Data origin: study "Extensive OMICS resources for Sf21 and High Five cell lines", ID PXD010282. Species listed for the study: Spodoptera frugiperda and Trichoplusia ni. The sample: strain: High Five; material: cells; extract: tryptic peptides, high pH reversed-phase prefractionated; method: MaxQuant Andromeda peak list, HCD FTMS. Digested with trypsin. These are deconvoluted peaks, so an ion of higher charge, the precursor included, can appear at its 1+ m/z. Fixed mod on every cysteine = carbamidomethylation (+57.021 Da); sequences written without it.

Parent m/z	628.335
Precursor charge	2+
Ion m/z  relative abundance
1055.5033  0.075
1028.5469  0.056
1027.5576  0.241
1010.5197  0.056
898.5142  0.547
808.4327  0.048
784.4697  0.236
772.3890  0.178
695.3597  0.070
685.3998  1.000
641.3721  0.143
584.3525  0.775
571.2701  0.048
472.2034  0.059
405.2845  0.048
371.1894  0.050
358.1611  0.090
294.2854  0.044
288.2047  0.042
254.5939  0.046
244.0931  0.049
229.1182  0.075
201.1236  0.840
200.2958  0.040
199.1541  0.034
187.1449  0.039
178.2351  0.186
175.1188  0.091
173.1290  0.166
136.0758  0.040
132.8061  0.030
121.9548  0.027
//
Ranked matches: {"DIENVTPNVVR": "99%"}
PTMs: none | Calculated monoisotopic mass: 1254.6568 Da | Backbone bonds with an ion: 6 of 10 | Source protein: Kinesin-like protein KIF20B isoform X1 (LOC113499871, A0A7E5W7P1) | Residues: 922-932 | Measured neutral mass: 1254.655 Da
Fragment matches: 175.1188 -> y1; 584.3525 -> y5; 685.3998 -> y6; 784.4697 -> y7; 898.5142 -> y8; 1027.5576 -> y9; 229.1182 -> b2; 358.1611 -> b3; 472.2034 -> b4; 571.2701 -> b5; 1010.5197 -> y9-NH3; 201.1236 -> a2; 244.0931 -> EN internal